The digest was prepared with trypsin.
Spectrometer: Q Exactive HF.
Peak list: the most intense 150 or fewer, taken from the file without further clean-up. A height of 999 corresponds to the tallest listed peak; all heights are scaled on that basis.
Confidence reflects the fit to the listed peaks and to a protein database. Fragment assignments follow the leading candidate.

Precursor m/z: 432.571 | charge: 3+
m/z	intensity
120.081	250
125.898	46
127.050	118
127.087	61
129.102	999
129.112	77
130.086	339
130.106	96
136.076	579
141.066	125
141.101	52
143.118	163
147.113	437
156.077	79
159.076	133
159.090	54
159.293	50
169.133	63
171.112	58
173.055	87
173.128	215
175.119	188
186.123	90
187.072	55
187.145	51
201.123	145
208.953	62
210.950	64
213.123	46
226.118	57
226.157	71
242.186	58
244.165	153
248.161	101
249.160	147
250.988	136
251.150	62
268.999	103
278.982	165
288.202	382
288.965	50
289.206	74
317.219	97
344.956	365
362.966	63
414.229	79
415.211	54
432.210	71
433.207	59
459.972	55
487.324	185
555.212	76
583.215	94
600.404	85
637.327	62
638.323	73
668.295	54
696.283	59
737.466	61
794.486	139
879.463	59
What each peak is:
m/z 147.113: y1 +K
m/z 317.219: y3 +GI
m/z 487.324: y5 +GL
m/z 244.165: y5^2
m/z 600.404: y6 +I
m/z 737.466: y7 +H
m/z 794.486: y8 +G
m/z 171.112: b2 +IG
m/z 129.102: y1-18
m/z 130.086: y1-17
m/z 242.186: y2-18
m/z 143.118: a2
m/z 130.106: y1-18 M+1
Plausible peptides:
1. IGDSEGHIGLGIK: 0.99
PTMs: none
Theoretical neutral mass: 1294.6881 Da
Bond coverage: 7 of 12
Order taken from the database: I1-G2, D3-E5, G9-L10, G11-I12